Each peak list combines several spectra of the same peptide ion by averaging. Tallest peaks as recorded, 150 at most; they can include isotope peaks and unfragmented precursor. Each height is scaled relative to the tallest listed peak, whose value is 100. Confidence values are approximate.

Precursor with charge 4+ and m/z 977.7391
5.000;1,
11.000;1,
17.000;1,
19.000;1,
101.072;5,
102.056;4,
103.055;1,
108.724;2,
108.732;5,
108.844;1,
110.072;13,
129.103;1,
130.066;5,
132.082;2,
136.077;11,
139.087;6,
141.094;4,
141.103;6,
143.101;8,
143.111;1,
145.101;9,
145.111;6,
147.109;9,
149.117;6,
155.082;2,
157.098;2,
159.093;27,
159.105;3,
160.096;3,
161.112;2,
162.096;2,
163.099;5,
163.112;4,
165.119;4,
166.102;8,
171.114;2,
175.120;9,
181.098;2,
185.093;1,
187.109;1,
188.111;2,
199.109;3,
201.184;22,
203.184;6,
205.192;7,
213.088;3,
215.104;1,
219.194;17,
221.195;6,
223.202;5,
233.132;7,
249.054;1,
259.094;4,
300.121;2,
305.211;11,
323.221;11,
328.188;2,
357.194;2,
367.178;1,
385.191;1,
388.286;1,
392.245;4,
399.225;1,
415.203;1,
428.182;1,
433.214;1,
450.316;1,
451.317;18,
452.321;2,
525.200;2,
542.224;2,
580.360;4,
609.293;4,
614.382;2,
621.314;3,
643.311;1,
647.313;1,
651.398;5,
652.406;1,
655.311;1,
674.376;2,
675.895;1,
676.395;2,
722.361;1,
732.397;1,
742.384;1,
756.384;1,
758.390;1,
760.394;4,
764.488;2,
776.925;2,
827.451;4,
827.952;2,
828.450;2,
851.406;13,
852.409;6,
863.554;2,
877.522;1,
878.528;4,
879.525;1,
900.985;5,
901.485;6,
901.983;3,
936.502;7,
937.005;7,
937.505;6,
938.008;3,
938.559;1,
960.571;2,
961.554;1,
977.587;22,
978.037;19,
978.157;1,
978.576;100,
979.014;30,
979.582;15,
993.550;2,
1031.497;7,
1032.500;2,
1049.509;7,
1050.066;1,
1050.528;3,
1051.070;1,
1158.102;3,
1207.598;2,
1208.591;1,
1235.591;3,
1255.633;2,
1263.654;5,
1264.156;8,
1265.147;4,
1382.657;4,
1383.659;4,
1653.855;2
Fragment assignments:
ion	m/z
y1 +K[iTRAQ8plex]	451.32
y2 +Y	614.38
y5 +PQV	938.56
y9(2+)	675.90
y11(2+) +SD	776.93
y12(2+) +T	827.45
y13(2+) +F	900.99
y14(2+) +A	936.50
y16(2+) +NL	1050.07
y20(2+)	1263.65
b1 +[iTRAQ8plex]-S	392.25
b3 +NN[Deamidated]	621.31
b4 +T	722.36
b5 +E	851.41
b7 +PT	1049.51
b8 +W	1235.59
b9 +F	1382.66
b7-H2O	1031.50
a8	1207.60
internal PDS	300.12
internal PTW-H2O	367.18
internal PTW	385.19
internal PDSQ	428.18
internal PDSQN	542.22
internal PDSQNL	655.31
imm Q	101.07
imm E	102.06
imm Y	136.08
imm W	159.09
cleaved tag	305.21
imm W M+1	160.10
y1 M+1	452.32
y9(2+) M+1	676.40
y12(2+) M+1	827.95
y12(2+) M+2	828.45
b5 M+1	852.41
y13(2+) M+1	901.49
y13(2+) M+2	901.98
y14(2+) M+1	937.01
y14(2+) M+2	937.51
y14(2+) M+3	938.01
b7-H2O M+1	1032.50
b7 M+1	1050.53
a8 M+1	1208.59
y20(2+) M+1	1264.16
b9 M+1	1383.66
Rank 1: [iTRAQ8plex]-SNN[Deamidated]TEPTWFPDSQNLAFTSDQAGRPQVYK[iTRAQ8plex] [50%]; or [iTRAQ8plex]-SN[Deamidated]NTEPTWFPDSQNLAFTSDQAGRPQVYK[iTRAQ8plex] [50%]
Species: Escherichia coli

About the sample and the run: Sample origin: Escherichia coli. The data were collected using HCD fragmentation.